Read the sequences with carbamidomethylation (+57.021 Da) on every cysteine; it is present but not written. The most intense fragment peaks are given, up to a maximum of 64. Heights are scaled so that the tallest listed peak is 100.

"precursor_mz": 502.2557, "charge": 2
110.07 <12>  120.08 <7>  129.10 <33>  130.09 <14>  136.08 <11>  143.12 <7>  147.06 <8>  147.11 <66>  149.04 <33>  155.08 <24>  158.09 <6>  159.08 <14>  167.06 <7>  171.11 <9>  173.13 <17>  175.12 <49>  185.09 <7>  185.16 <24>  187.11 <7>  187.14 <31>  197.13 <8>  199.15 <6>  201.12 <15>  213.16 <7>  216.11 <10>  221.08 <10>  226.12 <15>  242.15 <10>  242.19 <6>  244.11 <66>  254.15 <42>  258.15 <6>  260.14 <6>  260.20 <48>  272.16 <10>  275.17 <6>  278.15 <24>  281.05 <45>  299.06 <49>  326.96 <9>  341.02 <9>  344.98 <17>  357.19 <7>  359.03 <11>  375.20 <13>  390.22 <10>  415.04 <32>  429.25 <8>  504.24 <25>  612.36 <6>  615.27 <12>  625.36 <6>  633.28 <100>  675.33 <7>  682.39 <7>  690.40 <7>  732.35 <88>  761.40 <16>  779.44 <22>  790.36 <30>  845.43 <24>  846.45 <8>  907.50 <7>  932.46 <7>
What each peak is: y1-NH3 158.09, b2 159.08, y1 175.12, y4-NH3^2 244.11, b3-H2O 254.15, b3 272.16, y3-H2O 357.19, y3 375.20, y4 504.24, y5-H2O 615.27, y5 633.28, y6 732.35, y7 845.43, y8 932.46
Peptide candidates:
1. ASLVEEAER (very strong)
Modified residues: none | Intensity explained: 37% | Cleavages seen: 7 of 8 | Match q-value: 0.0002 | Protein: Laminin subunit alpha-3 (LAMA3, A0AAA9RWY8) | Order not fixed by the main ion series: A7-E8

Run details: Sample source (organism): Bos taurus. The protease used was trypsin. How were the spectra acquired? On Q Exactive HF, using HCD.